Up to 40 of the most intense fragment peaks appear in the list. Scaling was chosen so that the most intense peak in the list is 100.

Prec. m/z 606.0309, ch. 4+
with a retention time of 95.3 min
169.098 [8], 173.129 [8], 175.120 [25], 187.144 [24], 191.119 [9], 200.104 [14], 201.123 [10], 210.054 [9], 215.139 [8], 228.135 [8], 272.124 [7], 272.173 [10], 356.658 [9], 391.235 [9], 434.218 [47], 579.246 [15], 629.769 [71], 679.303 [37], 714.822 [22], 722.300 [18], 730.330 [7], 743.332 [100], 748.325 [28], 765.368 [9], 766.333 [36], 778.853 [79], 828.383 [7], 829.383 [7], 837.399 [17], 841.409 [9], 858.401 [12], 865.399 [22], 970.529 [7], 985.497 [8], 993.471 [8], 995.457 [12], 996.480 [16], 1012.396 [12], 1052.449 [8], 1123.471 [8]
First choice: EYRDTTVAGAVTQ[Deamidated]C[Carbamidomethyl]YRDMGAR
ID confidence: fair
Neutral mass: 2420.094 Da
Interpreted peaks: 175.120 [y_1 +R]; 434.218 [y_4 +MGA]; 579.246 [y_9++]; 629.769 [y_10++ +T]; 679.303 [y_11++ +V]; 714.822 [y_12++ +A]; 743.332 [y_13++ +G]; 778.853 [y_14++ +A]; 828.383 [y_15++ +V]; 766.333 [b_6]; 865.399 [b_7 +V]; 993.471 [b_9 +AG]; 748.325 [b_6-H2O]; 173.129 [internal TV-CO]; 200.104 [internal AGA]; 201.123 [internal TV]; 228.135 [internal VAG]

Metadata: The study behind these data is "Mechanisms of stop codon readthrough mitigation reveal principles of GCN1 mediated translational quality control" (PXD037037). Organisms in this study: Caenorhabditis elegans and Homo sapiens. Digestion of the proteins employed trypsin. Data were collected with HCD fragmentation on Q Exactive HF.